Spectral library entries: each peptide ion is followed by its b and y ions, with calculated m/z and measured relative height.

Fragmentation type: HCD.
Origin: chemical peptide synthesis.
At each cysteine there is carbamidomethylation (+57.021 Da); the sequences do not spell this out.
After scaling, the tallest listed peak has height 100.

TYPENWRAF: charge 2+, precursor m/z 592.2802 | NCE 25
166.086 1 y1
237.123 34 y2
265.118 9 b2
393.224 1 y3
460.225 100 y7²⁺
541.756 3 y8²⁺
579.304 2 y4
693.347 6 y5
822.389 4 y6
919.442 47 y7
947.437 1 b7
1018.474 1 b8
1082.505 1 y8

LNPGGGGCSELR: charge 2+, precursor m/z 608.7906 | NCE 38
175.119 18 y1
228.134 15 b2
288.203 19 y2
495.227 63 y10²⁺
504.278 9 y4
664.308 6 y5
721.330 10 y6
778.351 16 y7
835.373 44 y8
892.394 100 y9
989.447 55 y10

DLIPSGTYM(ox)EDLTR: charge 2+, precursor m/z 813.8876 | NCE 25
175.119 1 y1
229.118 17 b2
276.167 1 y2
342.202 5 b3
389.251 1 y3
439.255 1 b4
472.213 1 y7²⁺
504.278 1 y4
522.737 1 y8²⁺
551.248 1 y9²⁺
594.764 1 y10²⁺
633.320 1 y5
643.290 100 y11²⁺
684.356 1 b7
699.832 6 y12²⁺
780.356 1 y6
943.419 2 y7
1044.467 1 y8
1101.488 3 y9
1188.520 3 y10
1285.573 31 y11
1398.657 1 y12

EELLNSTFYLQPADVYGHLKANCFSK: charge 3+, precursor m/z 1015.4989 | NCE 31
147.113 4 y1
234.145 5 y2
259.092 80 b2
372.177 58 b3
381.213 7 y3
485.261 8 b4
541.244 8 y4
581.295 8 y10²⁺
599.304 3 b5
655.287 7 y5
662.827 4 y11²⁺
686.336 4 b6
712.361 11 y12²⁺
726.324 20 y6
769.875 3 y13²⁺
787.383 4 b7
805.393 3 y14²⁺
853.920 88 y15²⁺
854.419 100 y7
917.949 10 y16²⁺
934.452 3 b8
967.503 11 y8
974.491 17 y17²⁺
1056.023 27 y18²⁺
1104.562 6 y9
1129.557 18 y19²⁺
1161.583 16 y10
1180.081 10 y20²⁺
1223.597 13 y21²⁺
1280.618 16 y22²⁺
1324.647 13 y11
1337.160 4 y23²⁺
1423.715 12 y12
1538.742 6 y13
1706.832 39 y15

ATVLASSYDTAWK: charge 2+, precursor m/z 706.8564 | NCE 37
147.113 86 y1
173.092 41 b2
272.160 49 b3
333.192 100 y2
385.245 17 b4
404.229 29 y3
505.277 53 y4
783.367 19 y6
870.399 25 y7
957.431 60 y8
1028.468 88 y9
1141.552 40 y10